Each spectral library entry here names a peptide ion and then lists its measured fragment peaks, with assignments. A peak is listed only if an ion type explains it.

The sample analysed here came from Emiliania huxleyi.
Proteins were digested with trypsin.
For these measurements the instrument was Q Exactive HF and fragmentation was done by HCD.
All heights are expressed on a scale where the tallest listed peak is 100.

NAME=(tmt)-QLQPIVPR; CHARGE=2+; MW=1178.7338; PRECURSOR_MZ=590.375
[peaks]
230.170 ... 100 = cleaved tag
599.372 ... 45 = b_3
358.229 ... 32 = b_1
255.145 ... 23 = y_2-NH3
175.119 ... 22 = y_1
471.313 ... 19 = b_2
272.172 ... 18 = y_2
330.234 ... 14 = a_1
581.378 ... 13 = y_5
158.093 ... 9 = y_1-NH3
809.508 ... 7 = b_5
822.522 ... 7 = y_7
571.377 ... 6 = a_3
310.213 ... 5 = PIV internal
112.087 ... 5 = imm(R-NH3)
443.318 ... 4 = a_2
696.424 ... 3 = b_4
354.214 ... 3 = y_3-NH3
781.513 ... 3 = a_5
908.576 ... 2 = b_6
Probability: 99%

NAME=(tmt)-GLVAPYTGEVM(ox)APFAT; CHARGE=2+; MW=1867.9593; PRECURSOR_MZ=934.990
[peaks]
570.382 ... 100 = b_4
230.171 ... 75 = cleaved tag
316.166 ... 74 = APF internal
499.345 ... 61 = b_3
120.081 ... 49 = imm(F)
400.276 ... 47 = b_2
287.192 ... 26 = b_1
372.281 ... 24 = a_2
435.224 ... 20 = y_4
173.092 ... 18 = y_2-H2O
471.350 ... 14 = a_3
830.498 ... 12 = b_6
320.161 ... 12 = y_3-H2O
344.161 ... 11 = PYT-H2O internal
931.546 ... 9 = b_7
136.076 ... 9 = imm(Y)
387.203 ... 8 = APFA internal
1117.609 ... 8 = b_9
288.119 ... 8 = TGE internal
417.214 ... 6 = y_4-H2O
548.235 ... 6 = PYTGE internal
259.197 ... 6 = a_1
362.172 ... 6 = PYT internal
802.503 ... 5 = a_6
Probability: 99%

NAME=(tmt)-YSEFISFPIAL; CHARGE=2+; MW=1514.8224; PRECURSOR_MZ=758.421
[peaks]
183.150 ... 100 = PI-CO internal
120.081 ... 72 = imm(F)
211.144 ... 43 = PI internal
609.309 ... 27 = b_3
938.483 ... 24 = b_6-H2O
756.377 ... 18 = b_4
282.182 ... 17 = PIA internal
230.170 ... 14 = cleaved tag
203.139 ... 8 = y_2
413.276 ... 7 = y_4
132.102 ... 7 = y_1
956.493 ... 6 = b_6
393.234 ... 6 = b_1
581.313 ... 5 = a_3
480.266 ... 4 = b_2
869.461 ... 4 = b_5
185.129 ... 4 = y_2-H2O
728.383 ... 3 = a_4
1085.552 ... 3 = b_7-H2O
245.129 ... 3 = FP internal
365.239 ... 2 = a_1
591.298 ... 2 = b_3-H2O
207.113 ... 2 = SF-CO internal
217.134 ... 2 = FP-CO internal
136.076 ... 2 = imm(Y)
738.365 ... 2 = b_4-H2O
841.463 ... 1 = a_5
1103.560 ... 1 = b_7
235.108 ... 1 = SF internal
Probability: 99%

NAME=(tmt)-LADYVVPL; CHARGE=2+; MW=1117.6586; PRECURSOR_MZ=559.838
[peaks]
229.155 ... 100 = y_2
230.170 ... 49 = cleaved tag
529.319 ... 39 = b_3
692.382 ... 18 = b_4
343.255 ... 8 = b_1
791.451 ... 7 = b_5
136.076 ... 5 = imm(Y)
414.292 ... 5 = b_2
315.260 ... 4 = a_1
664.388 ... 4 = a_4
763.455 ... 3 = a_5
386.297 ... 1 = a_2
Probability: 98%